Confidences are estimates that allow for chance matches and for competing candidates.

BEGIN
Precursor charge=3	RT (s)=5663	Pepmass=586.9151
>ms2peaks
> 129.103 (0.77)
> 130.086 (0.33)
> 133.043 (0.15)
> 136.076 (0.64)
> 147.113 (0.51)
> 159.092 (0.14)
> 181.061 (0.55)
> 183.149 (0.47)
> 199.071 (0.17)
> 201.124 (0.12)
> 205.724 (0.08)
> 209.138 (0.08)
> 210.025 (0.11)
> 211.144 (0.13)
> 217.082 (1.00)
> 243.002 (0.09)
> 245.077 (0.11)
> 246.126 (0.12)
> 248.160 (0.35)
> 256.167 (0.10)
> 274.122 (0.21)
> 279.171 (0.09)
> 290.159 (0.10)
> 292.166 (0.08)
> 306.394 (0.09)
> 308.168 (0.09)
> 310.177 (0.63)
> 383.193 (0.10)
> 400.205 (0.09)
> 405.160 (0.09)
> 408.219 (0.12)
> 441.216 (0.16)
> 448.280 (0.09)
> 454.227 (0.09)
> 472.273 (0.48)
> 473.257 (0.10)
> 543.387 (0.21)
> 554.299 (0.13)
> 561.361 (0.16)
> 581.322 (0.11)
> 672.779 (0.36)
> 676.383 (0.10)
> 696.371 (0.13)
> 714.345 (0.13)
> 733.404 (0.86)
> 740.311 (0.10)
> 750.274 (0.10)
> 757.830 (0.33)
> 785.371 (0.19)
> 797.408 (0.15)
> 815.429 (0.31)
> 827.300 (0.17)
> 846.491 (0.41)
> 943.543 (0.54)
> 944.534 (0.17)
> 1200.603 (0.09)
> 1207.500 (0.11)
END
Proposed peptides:
- DEGLHC(cam)DFAC(cam)LMYK | 99%
Monoisotopic mass: 1757.7211 Da; Matched intensity: 43%; Cleavages seen: 9 of 13; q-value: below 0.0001; Order taken from the database: D1-E2, G3-L4, C6-D7, A9-C10
Matched peaks:
mz,ion
129.10,y1-H2O
130.09,y1-NH3
133.04,C(cam) immonium
136.08,Y immonium
147.11,y1
217.08,a2
245.08,b2
292.17,y2-H2O
310.18,y2
405.16,int. C(cam)LM
441.22,y3
554.30,y4
672.78,y10++
757.83,y12++
785.37,y6
827.30,b7
1207.50,y9

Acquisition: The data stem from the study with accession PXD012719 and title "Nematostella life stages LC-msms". Species sampled: Nematostella vectensis. Peptides were produced with trypsin as the protease. These are HCD spectra acquired on Q Exactive.